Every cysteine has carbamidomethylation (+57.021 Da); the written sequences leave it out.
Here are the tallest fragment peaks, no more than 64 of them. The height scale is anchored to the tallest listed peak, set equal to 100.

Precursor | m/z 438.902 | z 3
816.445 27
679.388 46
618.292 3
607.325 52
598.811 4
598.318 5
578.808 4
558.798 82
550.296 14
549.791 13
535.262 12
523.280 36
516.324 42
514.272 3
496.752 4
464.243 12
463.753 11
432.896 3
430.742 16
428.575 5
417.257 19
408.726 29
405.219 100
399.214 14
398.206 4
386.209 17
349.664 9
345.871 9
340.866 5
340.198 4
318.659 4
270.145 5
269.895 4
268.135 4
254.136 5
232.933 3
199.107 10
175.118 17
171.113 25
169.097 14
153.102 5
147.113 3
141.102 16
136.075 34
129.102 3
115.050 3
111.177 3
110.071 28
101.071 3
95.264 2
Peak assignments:
101.071 → Imm-Q
110.071 → Imm-H
136.075 → Imm-Y
141.102 → internal PA-28
169.097 → internal PA
171.113 → a2
175.118 → y1
199.107 → b2
270.145 → b3
318.659 → b6(2+)
340.198 → y4(2+)
398.206 → internal PATQ
405.219 → y9(3+)
408.726 → y5(2+)
417.257 → y2
432.896 → p-18(3+)
464.243 → y6-17(2+)
514.272 → y7-18(2+)
516.324 → y3
523.280 → y7(2+)
535.262 → internal PATQH
549.791 → y8-18(2+)
550.296 → y8-18(2+)+i
558.798 → y8(2+)
598.318 → y9-18(2+)
598.811 → y9-17(2+)
607.325 → y9(2+)
679.388 → y4
816.445 → y5
Suggested sequence: TPATQHYVK[GG]R
Estimated probability: 0.99
Calculated mass: 1313.6840 Da
Intensity explained: 83%
Backbone bonds with an ion: 8 of 9
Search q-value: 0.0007
Protein match: Heme oxygenase 1 (Hmox1, P14901)
Location: 108-117
Peptide ends: one end was not made by the enzyme
Order not shown by the fragments: T4-Q5

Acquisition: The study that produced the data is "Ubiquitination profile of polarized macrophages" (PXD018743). Origin (species): Mus musculus. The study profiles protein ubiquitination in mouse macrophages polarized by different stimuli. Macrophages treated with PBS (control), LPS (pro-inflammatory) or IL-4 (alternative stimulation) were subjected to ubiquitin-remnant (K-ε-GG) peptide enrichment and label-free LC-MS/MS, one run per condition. Conditions of this sample: material: macrophages; treatment: vehicle (PBS); extract: K-ε-GG ubiquitin remnant peptide enrichment. Peptides were produced with trypsin as the protease. The peptide ions were fragmented by HCD; the mass spectrometer was Q Exactive.